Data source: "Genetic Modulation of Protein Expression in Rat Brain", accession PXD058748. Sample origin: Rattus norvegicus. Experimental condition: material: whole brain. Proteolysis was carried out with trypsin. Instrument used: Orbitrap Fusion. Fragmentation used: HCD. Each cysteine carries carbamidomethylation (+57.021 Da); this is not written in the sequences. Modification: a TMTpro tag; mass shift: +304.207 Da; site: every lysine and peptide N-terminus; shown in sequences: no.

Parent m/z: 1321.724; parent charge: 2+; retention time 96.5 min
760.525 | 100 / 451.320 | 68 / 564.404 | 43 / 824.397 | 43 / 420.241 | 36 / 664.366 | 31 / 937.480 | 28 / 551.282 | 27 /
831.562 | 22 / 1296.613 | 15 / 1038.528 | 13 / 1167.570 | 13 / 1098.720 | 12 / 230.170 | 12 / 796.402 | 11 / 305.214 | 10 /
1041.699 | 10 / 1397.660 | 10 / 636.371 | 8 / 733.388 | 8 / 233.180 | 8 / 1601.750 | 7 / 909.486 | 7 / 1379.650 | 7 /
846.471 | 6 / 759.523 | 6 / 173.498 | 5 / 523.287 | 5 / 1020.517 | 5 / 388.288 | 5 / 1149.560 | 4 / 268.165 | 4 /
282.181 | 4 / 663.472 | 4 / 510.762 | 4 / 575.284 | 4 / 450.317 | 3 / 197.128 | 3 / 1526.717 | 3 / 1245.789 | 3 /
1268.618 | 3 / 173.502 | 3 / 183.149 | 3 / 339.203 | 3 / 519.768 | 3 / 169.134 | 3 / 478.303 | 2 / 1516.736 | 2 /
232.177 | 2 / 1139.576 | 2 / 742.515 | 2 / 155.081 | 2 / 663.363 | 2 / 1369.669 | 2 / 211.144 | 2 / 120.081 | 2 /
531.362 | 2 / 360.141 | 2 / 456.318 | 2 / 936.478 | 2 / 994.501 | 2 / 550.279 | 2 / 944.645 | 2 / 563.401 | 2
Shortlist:
- DMLCITEETFGPLAPVIK (confidence 0.99)
Modified residues: only the fixed ones
Molecular formula: C107[13C]14H198N22[15N]4O34S2
Calculated mass: 2641.4356 Da
Explained intensity: 87%
Backbone bonds with an ion: 17 of 17
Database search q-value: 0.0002
From protein: Succinate-semialdehyde dehydrogenase, mitochondrial (Aldh5a1, A0ABK0LYL6)
Organism: Rattus norvegicus
Precursor neutral mass: 2641.433 Da
Peak annotations: 760.525 (y4) | 451.320 (y1) | 564.404 (y2) | 824.397 (b4) | 420.241 (b1) | 664.366 (b3) | 937.480 (b5) | 551.282 (b2) | 831.562 (y5) | 1296.613 (b8) | 1038.528 (b6) | 1167.570 (b7) | 1098.720 (y8) | 796.402 (a4) | 305.214 (tag ion) | 1041.699 (y7) | 1397.660 (b9) | 636.371 (a3) | 1601.750 (b11) | 909.486 (a5) | 1379.650 (b9-H2O) | 523.287 (a2) | 1020.517 (b6-H2O) | 1149.560 (b7-H2O) | 268.165 (internal GPL) | 282.181 (internal PLA) | 663.472 (y3) | 197.128 (internal PV) | 1526.717 (b10-H2O) | 1245.789 (y9) | 1268.618 (a8) | 183.149 (internal PL-CO) | 339.203 (internal GPLA) | 169.134 (internal PV-CO) | 478.303 (internal PLAPV) | 1139.576 (a7) | 742.515 (y4-H2O) | 155.081 (internal GP) | 1369.669 (a9) | 211.144 (internal PL) | 120.081 (imm(F)) | 360.141 (internal TEE) | 944.645 (y6)